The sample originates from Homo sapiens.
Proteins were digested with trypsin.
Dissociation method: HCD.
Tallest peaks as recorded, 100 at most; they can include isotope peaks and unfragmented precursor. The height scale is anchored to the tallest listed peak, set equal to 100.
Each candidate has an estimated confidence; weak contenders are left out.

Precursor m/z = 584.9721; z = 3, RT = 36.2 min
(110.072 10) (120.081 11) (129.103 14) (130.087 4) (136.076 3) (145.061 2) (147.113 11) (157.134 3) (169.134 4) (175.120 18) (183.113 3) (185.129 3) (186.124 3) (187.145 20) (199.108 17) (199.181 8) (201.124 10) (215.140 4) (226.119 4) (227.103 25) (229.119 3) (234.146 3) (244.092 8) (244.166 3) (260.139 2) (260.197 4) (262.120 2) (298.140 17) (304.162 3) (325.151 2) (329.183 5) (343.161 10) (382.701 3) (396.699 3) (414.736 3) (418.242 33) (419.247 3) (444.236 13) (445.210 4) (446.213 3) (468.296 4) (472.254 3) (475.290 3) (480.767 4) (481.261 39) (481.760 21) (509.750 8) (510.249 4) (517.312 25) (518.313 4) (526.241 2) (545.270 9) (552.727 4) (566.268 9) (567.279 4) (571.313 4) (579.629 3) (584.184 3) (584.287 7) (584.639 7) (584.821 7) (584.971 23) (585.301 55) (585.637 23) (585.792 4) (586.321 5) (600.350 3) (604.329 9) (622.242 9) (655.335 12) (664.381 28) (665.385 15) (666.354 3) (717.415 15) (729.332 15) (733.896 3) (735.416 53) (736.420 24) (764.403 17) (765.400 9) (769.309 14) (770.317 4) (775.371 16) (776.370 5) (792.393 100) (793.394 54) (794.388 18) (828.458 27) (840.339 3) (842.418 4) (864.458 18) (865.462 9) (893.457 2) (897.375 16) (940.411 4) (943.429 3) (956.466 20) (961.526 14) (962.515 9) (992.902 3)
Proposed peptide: TWRPNHPQ(+0.98)AFVGSVR (confident)
Error: +5.1 ppm; Share of listed intensity explained: 60%; Cleavages seen: 9 of 14; Precursor neutral mass: 1751.894 Da; Residues whose order the peaks leave open: T1-R3, P4-N5, G12-V14
Peak identities:
110.072	imm H
120.081	imm F
145.061	internal-GS
175.120	y1
199.108	internal-PQ(+0.98)-CO
227.103	internal-PQ(+0.98)
260.139	a2
298.140	internal-PQ(+0.98)A
396.699	b6^2
418.242	y4
419.247	y4 13C
444.236	b3
445.210	internal-PQ(+0.98)AF
446.213	internal-PNHP
472.254	y9-H2O^2
481.261	y9^2
481.760	y9^2 13C
509.750	b8^2
510.249	b8^2 13C
517.312	y5
518.313	y5 13C
545.270	b9^2
584.971	precursor^3
655.335	b5
664.381	y6
665.385	y6 13C
717.415	y7-H2O
735.416	y7
736.420	y7 13C
764.403	a6
765.400	a6 13C
775.371	b6-NH3
776.370	b6-NH3 13C
792.393	b6
793.394	b6 13C
864.458	y8
865.462	y8 13C
961.526	y9